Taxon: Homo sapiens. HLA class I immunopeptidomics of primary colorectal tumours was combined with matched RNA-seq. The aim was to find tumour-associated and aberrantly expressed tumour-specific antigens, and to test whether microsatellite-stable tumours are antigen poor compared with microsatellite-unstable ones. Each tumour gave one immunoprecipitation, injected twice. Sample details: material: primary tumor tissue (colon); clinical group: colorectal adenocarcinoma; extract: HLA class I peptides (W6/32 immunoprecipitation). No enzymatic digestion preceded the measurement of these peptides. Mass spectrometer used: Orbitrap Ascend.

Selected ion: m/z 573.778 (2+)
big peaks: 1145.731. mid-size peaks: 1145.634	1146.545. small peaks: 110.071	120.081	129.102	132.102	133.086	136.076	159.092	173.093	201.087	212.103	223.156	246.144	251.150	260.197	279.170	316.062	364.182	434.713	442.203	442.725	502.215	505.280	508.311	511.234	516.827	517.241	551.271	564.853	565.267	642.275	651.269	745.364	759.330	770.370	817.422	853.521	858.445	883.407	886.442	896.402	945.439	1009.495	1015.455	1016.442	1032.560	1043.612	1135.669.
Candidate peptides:
- HLMEMKMNL (almost certain)
PTMs: none
Theoretical neutral mass: 1145.5395 Da
Explained intensity: 25%
Bond coverage: 7 of 8
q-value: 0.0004
Protein: Rho-associated protein kinase 2 (ROCK2, O75116)
Residues: 833-841
Order not shown by the fragments: M3-E4
Labelled peaks: 110.071 (immonium H) | 132.102 (y1) | 223.156 (a2) | 246.144 (y2) | 251.150 (b2) | 364.182 (b3-H2O) | 442.203 (b7-H2O++) | 505.280 (y4) | 511.234 (b4) | 565.267 (p-NH3++) | 642.275 (b5) | 770.370 (b6) | 883.407 (b7-H2O) | 896.402 (y7) | 1009.495 (y8) | 1015.455 (b8) | 1146.545 (p)